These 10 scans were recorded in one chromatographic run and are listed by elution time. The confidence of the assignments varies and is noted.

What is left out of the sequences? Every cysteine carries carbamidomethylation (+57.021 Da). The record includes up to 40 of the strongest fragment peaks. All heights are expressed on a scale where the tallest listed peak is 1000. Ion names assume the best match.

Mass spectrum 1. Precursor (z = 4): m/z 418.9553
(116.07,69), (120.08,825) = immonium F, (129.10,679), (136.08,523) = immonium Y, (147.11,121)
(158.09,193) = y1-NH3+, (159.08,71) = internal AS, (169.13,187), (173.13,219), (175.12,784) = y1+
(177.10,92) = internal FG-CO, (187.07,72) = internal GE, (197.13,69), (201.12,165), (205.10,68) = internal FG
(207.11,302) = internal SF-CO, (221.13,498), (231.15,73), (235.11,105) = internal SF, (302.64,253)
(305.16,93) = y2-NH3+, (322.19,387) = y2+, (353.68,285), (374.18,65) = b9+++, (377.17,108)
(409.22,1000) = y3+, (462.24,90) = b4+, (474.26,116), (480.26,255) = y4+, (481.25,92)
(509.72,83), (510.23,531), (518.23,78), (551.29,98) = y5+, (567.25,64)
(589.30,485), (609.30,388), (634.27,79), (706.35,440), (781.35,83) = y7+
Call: KFGEYHKDDAASFR selected as M+2 (prob. 99%)
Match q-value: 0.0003

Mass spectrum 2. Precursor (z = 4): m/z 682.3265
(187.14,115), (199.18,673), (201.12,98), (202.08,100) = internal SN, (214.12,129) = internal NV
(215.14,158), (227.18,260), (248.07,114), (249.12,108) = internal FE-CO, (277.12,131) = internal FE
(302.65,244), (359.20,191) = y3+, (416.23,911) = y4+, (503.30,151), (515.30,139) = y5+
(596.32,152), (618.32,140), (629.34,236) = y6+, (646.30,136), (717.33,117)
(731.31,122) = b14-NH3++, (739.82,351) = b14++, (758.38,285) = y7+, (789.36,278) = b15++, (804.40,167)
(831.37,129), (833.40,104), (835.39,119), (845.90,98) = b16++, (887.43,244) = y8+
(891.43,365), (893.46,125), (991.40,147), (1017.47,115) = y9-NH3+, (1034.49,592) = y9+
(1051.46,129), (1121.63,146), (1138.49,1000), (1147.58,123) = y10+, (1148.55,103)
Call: KKPDAFASDSDDSNVIFEENVGPSR selected as M+2 (prob. 90%)
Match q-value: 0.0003

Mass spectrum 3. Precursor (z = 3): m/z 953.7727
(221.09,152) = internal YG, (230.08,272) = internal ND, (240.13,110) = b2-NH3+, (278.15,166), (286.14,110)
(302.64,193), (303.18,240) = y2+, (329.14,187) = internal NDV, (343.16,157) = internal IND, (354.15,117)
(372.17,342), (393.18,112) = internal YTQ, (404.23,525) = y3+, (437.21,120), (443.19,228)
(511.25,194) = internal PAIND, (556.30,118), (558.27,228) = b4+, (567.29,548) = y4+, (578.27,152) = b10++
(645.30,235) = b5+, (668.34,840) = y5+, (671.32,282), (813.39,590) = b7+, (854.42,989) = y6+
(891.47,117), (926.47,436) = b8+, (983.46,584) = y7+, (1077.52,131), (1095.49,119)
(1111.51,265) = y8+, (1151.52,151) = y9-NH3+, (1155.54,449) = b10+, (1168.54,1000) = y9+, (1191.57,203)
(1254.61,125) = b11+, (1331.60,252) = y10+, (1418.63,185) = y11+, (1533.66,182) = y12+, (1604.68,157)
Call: KQWDSPAINDVADSYGQEWTYTQR selected as M+1 (prob. 99%)
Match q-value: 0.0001

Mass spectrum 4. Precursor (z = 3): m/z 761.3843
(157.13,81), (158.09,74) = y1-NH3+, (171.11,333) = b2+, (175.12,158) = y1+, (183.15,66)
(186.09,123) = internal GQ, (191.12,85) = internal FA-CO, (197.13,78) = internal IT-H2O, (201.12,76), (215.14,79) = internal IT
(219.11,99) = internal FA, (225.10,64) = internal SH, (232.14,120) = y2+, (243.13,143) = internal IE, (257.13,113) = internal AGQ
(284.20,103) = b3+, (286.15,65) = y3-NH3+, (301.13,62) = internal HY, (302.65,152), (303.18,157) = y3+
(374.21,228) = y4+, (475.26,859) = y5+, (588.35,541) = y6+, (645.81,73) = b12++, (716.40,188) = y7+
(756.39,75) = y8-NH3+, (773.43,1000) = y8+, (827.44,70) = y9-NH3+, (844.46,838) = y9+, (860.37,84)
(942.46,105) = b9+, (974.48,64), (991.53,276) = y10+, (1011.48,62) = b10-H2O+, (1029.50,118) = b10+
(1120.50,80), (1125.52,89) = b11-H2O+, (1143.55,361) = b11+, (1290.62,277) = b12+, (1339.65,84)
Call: AVIEAASHYSNFFAGQITAAGR selected as M+1 (prob. 99%)
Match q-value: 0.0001

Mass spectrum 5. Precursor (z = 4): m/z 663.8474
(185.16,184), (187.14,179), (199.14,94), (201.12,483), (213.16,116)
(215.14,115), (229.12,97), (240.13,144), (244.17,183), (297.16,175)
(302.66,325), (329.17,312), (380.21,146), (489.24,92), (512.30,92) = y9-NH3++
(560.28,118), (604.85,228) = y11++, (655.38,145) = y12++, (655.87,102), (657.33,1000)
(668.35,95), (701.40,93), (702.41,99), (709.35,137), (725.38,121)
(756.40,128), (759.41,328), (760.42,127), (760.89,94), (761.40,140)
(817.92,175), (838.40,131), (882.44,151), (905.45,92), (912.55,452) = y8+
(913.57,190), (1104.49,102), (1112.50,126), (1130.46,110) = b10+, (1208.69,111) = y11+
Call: VPHFDVSMGCLVTPAQPNALKLEK selected as M+1 (prob. 60%); other (prob. 40%)

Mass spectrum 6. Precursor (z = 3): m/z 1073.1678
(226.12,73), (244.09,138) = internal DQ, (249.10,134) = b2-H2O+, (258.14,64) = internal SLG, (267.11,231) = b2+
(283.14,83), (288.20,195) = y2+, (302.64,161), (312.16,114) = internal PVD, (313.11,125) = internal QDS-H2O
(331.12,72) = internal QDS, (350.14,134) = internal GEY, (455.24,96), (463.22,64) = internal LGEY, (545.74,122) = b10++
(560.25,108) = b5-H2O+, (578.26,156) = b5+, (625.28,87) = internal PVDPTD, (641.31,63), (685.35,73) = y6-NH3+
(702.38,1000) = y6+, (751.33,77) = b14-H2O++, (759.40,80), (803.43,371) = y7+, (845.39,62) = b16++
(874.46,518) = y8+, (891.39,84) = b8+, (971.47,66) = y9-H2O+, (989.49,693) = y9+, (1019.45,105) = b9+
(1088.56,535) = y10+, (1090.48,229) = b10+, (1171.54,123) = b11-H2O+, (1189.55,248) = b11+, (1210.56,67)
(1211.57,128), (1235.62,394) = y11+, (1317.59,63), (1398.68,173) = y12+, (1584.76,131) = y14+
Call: EHPVDPTDQAVQDSLGEYFVDATPSTELR selected as M+1 (prob. 95%)
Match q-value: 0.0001

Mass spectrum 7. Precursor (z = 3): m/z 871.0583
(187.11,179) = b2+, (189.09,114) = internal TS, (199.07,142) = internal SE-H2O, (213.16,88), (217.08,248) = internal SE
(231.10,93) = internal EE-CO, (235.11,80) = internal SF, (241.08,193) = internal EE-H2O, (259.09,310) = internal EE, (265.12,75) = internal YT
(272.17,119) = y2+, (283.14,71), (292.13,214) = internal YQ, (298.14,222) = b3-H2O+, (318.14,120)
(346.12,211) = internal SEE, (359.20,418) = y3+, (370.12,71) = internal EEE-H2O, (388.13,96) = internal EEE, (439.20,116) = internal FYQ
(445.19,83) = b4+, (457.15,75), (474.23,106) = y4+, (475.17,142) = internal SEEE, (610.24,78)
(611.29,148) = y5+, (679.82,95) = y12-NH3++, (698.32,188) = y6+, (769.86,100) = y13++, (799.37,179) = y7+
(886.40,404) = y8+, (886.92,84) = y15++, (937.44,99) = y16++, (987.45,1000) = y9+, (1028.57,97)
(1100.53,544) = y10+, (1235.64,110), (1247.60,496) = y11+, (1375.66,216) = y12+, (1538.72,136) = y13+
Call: VSEEEYTSFYQFITSTSHDSPR selected as M+1 (prob. 99%)
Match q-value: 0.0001

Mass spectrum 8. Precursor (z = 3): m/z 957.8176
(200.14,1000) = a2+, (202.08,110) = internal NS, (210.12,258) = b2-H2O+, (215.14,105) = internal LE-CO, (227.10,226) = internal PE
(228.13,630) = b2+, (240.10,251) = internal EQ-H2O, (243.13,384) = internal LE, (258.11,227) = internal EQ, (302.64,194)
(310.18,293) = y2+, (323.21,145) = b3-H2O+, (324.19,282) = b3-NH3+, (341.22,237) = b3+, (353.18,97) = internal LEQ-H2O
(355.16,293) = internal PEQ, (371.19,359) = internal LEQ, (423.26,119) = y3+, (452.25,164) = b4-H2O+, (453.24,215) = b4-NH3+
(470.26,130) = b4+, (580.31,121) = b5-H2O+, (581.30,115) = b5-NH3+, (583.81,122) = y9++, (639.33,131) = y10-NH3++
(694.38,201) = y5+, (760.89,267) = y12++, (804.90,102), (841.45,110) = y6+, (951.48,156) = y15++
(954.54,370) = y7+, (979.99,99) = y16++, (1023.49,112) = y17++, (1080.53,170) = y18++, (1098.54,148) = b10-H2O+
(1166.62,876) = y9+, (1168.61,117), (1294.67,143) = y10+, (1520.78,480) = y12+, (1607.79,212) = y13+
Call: QVLEQLNSGFFSPEQPDLFRDIYK selected as M+1 (prob. 99%)
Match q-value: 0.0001

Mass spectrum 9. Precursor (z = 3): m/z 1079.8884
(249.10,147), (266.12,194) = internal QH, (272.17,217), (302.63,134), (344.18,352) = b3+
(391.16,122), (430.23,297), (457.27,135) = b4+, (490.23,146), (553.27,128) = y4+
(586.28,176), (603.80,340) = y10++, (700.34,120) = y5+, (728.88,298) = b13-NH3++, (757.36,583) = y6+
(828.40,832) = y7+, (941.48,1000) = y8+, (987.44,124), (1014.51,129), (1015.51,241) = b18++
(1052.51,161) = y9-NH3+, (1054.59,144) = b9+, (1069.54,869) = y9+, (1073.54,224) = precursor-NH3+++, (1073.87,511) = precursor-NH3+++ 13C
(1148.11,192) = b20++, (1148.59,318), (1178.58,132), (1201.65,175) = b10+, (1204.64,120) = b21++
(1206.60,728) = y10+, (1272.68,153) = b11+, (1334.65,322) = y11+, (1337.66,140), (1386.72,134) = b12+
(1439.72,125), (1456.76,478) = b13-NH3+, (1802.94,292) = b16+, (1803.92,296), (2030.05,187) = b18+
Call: TIELLNDRVFANSLTDVQHQLAGFNTYR selected as M+2 (prob. 98%)
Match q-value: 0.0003

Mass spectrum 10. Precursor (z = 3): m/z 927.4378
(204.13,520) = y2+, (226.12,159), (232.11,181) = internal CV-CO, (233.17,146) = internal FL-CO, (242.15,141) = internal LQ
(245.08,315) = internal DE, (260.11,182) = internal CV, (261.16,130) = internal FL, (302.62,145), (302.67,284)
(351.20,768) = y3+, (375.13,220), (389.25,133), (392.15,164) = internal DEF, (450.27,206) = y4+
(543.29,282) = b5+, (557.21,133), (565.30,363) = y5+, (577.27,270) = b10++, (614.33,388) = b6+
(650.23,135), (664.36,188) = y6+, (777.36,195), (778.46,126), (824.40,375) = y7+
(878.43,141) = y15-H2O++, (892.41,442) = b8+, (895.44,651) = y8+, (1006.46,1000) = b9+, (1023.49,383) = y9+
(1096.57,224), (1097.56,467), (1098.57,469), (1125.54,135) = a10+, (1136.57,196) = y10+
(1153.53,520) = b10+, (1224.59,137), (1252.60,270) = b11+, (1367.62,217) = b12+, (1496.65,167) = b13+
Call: RVTGEAYDNFVDEFLQACVDVFGK selected as M+1 (prob. 99%)
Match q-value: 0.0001

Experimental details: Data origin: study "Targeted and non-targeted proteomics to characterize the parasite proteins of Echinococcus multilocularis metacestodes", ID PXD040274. Material from Echinococcus multilocularis was analysed. Digestion enzyme: trypsin. The spectra were recorded with HCD fragmentation.